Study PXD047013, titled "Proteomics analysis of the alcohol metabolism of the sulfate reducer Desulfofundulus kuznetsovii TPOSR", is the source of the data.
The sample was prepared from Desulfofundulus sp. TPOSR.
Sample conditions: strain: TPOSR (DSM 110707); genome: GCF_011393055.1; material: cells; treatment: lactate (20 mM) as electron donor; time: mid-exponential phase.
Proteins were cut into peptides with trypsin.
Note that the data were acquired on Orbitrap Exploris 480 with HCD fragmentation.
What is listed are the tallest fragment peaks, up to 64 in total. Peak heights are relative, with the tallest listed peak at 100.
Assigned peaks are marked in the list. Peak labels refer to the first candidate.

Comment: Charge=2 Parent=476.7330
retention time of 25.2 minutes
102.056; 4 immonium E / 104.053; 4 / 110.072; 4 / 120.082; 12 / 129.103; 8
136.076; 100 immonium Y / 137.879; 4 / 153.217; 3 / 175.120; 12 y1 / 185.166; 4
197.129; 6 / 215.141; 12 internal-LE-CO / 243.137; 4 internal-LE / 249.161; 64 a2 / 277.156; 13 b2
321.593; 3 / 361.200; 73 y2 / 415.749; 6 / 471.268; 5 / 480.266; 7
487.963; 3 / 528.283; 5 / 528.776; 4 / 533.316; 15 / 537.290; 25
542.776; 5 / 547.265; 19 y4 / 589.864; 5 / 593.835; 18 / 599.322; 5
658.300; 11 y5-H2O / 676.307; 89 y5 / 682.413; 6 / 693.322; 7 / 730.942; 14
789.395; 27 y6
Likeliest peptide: YLEADWR
ID confidence: 99%
PTMs: none | Chemical formula: C44H61N11O13 | Calculated monoisotopic mass: 951.4450 Da | Intensity explained: 71% | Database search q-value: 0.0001 | Order not fixed by the main ion series: A4-D5